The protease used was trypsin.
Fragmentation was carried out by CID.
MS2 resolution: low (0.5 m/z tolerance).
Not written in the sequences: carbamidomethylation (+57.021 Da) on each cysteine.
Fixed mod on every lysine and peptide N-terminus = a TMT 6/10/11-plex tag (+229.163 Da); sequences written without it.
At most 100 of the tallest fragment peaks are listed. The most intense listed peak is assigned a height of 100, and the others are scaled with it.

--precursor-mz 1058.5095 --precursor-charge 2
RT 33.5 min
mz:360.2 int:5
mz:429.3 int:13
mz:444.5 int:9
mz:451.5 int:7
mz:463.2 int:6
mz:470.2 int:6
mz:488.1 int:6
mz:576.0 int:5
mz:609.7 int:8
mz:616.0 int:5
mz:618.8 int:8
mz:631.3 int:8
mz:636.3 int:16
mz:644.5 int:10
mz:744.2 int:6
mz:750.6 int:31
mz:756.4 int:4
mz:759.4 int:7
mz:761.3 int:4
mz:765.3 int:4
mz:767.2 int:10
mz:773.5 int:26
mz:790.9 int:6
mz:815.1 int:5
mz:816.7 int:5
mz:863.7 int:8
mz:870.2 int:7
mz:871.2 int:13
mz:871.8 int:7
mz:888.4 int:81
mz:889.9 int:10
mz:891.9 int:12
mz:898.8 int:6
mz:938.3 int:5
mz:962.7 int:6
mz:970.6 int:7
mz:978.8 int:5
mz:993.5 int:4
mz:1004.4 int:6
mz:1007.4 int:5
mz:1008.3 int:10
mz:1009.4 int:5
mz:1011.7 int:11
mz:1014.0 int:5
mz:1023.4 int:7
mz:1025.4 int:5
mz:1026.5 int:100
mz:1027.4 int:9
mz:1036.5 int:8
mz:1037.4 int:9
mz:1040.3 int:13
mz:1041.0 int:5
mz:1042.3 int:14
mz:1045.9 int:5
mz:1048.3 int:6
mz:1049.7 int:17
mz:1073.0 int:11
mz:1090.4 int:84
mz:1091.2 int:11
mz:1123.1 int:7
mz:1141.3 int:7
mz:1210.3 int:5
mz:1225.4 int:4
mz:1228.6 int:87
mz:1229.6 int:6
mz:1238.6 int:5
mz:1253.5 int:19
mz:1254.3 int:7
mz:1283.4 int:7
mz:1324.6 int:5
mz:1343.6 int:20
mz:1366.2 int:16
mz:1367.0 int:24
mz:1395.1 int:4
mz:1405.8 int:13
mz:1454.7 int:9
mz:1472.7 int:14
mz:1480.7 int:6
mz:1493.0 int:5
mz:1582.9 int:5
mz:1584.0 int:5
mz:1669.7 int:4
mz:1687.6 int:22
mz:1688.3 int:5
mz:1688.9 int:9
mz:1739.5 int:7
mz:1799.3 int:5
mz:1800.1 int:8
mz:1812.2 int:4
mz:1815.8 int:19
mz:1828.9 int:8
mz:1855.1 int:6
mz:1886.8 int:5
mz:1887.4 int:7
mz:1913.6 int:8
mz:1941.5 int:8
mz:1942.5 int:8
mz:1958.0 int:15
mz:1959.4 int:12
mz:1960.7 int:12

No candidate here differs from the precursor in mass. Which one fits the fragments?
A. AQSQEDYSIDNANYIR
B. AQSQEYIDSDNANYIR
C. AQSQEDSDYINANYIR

Candidate C, AQSQEDSDYINANYIR.

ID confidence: secure, 99%
Ion assignments: {"429.3": "b2", "636.3": "y5", "644.5": "b4", "756.4": "b5-NH3", "773.5": "b5", "888.4": "b6", "1026.5": "y8", "1027.4": "y8 isotope", "1049.7": "parent-H2O(2+)", "1090.4": "b8", "1228.6": "y10", "1229.6": "y10 isotope", "1253.5": "b9", "1343.6": "y11", "1454.7": "y12-H2O", "1472.7": "y12", "1480.7": "b11", "1669.7": "y14-H2O", "1815.8": "y15", "1828.9": "b14"}